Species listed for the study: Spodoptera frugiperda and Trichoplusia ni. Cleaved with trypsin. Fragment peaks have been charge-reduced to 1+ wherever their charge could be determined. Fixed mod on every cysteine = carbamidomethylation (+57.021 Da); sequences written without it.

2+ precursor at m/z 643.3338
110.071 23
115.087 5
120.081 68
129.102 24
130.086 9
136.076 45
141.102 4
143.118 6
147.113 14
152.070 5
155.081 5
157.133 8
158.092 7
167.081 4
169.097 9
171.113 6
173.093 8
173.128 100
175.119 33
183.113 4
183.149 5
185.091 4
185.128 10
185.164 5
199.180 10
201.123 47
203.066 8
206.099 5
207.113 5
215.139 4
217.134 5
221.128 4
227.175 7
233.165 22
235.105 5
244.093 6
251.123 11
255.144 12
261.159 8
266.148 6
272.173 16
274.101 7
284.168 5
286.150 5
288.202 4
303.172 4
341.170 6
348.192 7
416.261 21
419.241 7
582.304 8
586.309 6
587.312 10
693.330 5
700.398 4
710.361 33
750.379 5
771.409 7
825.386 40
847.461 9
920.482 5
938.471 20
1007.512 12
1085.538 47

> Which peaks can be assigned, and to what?
175.119 [y1] | 272.173 [y2] | 419.241 [y3] | 582.304 [y4] | 710.361 [y5] | 825.386 [y6] | 938.471 [y7] | 1085.538 [y8] | 201.123 [b2] | 348.192 [b3] | 158.092 [y1-NH3] | 255.144 [y2-NH3] | 693.330 [y5-NH3] | 183.113 [b2-H2O] | 173.128 [a2] | 233.165 [internal-FI-CO] | 244.093 [internal-DQ] | 261.159 [internal-FI] | 120.081 [imm F] | 136.076 [imm Y]

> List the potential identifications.
TVFIDQYFPR
Match confidence: 0.99
Other contenders: none found

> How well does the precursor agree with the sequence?
The theoretical value, m/z 643.3324, yields a relative error of +2.2 ppm.

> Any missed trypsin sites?
Zero missed sites.